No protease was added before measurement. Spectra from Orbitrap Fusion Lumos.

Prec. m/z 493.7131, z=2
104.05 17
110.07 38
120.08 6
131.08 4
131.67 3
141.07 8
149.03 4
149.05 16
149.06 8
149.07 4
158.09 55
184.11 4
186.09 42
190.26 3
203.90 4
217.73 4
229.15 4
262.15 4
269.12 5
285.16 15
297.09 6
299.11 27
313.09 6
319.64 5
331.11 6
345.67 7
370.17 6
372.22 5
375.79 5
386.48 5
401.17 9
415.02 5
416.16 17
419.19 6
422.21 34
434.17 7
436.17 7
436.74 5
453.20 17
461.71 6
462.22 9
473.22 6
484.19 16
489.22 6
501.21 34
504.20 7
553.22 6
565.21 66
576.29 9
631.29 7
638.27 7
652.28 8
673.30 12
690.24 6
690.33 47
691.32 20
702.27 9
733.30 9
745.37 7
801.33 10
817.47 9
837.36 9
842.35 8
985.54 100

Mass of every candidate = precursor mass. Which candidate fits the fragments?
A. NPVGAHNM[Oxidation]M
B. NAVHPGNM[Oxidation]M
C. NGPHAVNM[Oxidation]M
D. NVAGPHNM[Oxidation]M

B, which is NAVHPGNM[Oxidation]M.

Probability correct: 98%
Fragment assignments:
immonium M 104.05
immonium H 110.07
a_2 158.09
b_2 186.09
int. PGN 269.12
b_3 285.16
y_2 297.09
b_7^2 345.67
y_7^2 401.17
int. PGNM[Oxidation] 416.16
b_8^2 419.19
b_4 422.21
p-64^2 461.71
y_5-64 501.21
y_5 565.21
b_6 576.29
y_6-64 638.27
b_7-17 673.30
b_7 690.33
y_6 702.27
y_7 801.33
b_8 837.36